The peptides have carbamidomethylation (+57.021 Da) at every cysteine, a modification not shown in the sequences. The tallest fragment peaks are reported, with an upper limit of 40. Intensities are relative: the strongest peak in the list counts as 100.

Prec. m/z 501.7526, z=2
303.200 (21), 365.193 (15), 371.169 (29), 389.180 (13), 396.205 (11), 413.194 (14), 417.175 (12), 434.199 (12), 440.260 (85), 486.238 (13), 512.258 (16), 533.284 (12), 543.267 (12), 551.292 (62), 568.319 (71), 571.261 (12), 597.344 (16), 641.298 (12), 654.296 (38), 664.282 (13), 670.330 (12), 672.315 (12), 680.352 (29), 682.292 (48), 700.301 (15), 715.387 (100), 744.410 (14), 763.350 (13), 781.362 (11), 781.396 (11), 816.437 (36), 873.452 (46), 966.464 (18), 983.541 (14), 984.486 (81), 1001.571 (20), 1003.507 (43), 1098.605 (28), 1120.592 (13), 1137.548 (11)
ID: EGTFQHVGK 99%
Elemental formula: C44H67N13O14
Calculated mass: 1001.4930 Da
Mass error: -2.4 ppm
Intensity explained: 53%
Protein match: Elongation factor 1-gamma (Eef1g, Q9D8N0)
Protein's organism: Mus musculus
Measured neutral mass: 1001.491 Da
Specificity: one end was not made by the enzyme
Residues whose order the peaks leave open: V7-K9
Fragment matches:
y3: 303.200
int. QHV: 365.193
int. FQH: 413.194
b4-H2O: 417.175
int. GTFQ: 434.199
y4: 440.260
int. FQHV: 512.258
y5-NH3: 551.292
y5: 568.319
b6-H2O: 682.292
b6: 700.301
y6: 715.387
b7-H2O: 781.362
y7: 816.437
y8: 873.452

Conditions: The sample originates from Mus musculus. Recorded for this sample: treatment: proximity-dependent biotinylation of Lima1 interactors; extract: anti-biotin antibody enrichment of biotinylated peptides. The digesting enzyme was trypsin. What were the spectra measured on? timsTOF Pro. Fragment peaks have been charge-reduced to 1+ wherever their charge could be determined.